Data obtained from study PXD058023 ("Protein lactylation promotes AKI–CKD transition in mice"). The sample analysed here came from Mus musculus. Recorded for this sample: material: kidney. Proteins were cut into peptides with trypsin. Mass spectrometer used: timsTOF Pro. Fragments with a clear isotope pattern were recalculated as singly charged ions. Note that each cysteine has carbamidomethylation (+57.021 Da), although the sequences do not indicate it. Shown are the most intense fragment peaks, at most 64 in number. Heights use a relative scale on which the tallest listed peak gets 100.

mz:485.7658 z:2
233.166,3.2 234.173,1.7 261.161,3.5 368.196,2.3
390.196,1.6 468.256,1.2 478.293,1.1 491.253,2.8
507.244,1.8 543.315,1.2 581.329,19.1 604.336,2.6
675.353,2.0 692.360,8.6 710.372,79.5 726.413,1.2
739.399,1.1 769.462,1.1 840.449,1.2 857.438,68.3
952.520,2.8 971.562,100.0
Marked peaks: [(581.329, "y4"), (710.372, "y5 +E"), (857.438, "y6 +F"), (261.161, "b2 +LF"), (390.196, "b3 +E"), (604.336, "b4 +K[+86.0368]"), (692.360, "y5-H2O"), (233.166, "a2"), (491.253, "internal FEK[+86.0368]"), (507.244, "internal EK[+86.0368]Y")]
Rank 1: LFEK[+86.0368]YGK, probability 0.85; else something else, probability 0.15
Formula: C47H71N9O13
Monoisotopic mass: 969.5171 Da
Error: -0.1 ppm
Matched intensity: 62%
Cleavages seen: 4 of 6
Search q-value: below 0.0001
Protein's organism: Mus musculus
Precursor neutral mass: 969.517 Da
Stretches of unproven order: Y5-K7